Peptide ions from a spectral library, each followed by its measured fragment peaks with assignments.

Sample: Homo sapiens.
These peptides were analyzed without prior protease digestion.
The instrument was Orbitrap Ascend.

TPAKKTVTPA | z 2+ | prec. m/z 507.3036
110.071 → 4
129.102 → 11
171.113 → 5 a2
187.108 → 79 y2
199.108 → 4 b2
201.087 → 3
270.145 → 4 b3
288.156 → 6 y3
397.776 → 4
398.241 → 2 b4
402.984 → 3
408.253 → 3 y8 2+
408.731 → 2
412.257 → 3
450.288 → 6
453.774 → 3 b9-H2O 2+
478.272 → 2
497.798 → 2
558.361 → 3
559.320 → 3
616.368 → 4 y6
627.382 → 2 b6
629.399 → 6
688.367 → 3
708.441 → 5 b7-H2O
726.450 → 21 b7
744.460 → 2 y7
783.472 → 7
809.490 → 22 b8-H2O
815.502 → 5 y8
827.499 → 41 b8
881.552 → 9
886.475 → 5
912.553 → 23 y9
923.585 → 11
969.577 → 24
995.498 → 10
995.604 → 20
996.595 → 5
1013.603 → 100 prec
Probability correct: 99%